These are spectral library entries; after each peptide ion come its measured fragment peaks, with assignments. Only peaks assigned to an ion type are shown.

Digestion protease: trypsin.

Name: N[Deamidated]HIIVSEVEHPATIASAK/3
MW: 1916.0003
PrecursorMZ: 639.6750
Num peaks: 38
102.055 53 imm(E)
110.071 303 imm(H)
129.102 271 y1-18
130.086 105 y1-17
147.113 205 y1
169.096 59 internal-PA
185.164 113 internal-IV-28
199.180 95 internal-II-28
200.139 91 y2-18
201.123 82 y2-17
213.159 34 internal-IV
218.150 103 y2
225.097 132 a2
227.175 81 internal-II
235.082 93 b2-18
236.066 77 b2-17
253.093 999 b2
305.181 31 y3
316.149 66 internal-VSE
348.166 76 b3-18
366.176 423 b3
376.218 76 y4
379.722 31 y8(2+)
448.254 31 y9(2+)
479.260 95 b4
578.328 86 b5
580.285 61 b10(2+)
661.388 31 y7
670.341 107 y13(2+)
719.877 135 y14(2+)
758.443 462 y8
762.387 32 b14-18(2+)
776.418 134 y15(2+)
794.403 112 b7
832.960 75 y16(2+)
895.495 88 y9
1022.503 90 b9
1339.679 79 y13
Certainty: 0.98